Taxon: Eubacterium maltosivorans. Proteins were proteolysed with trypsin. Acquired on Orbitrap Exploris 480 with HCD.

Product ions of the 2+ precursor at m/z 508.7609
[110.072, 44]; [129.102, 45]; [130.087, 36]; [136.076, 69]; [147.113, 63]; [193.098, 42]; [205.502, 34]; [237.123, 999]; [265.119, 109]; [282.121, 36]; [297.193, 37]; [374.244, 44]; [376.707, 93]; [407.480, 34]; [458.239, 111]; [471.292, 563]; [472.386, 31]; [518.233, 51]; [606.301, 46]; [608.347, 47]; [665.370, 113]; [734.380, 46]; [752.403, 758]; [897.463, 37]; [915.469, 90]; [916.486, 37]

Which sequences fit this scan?
TYSGHPGGLK 0.99

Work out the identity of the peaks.
m/z 110.072: H immonium
m/z 129.102: y1-H2O
m/z 130.087: y1-NH3
m/z 136.076: Y immonium
m/z 147.113: y1
m/z 237.123: a2
m/z 265.119: b2
m/z 282.121: internal-SGH
m/z 374.244: y4
m/z 376.707: y8²⁺
m/z 458.239: y9²⁺
m/z 471.292: y5
m/z 608.347: y6
m/z 665.370: y7
m/z 752.403: y8
m/z 897.463: y9-H2O
m/z 915.469: y9

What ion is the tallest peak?
Assignment for m/z 237.123: a2, i.e. the first 2 residues (TY), charge 1+, minus CO.

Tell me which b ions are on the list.
b2.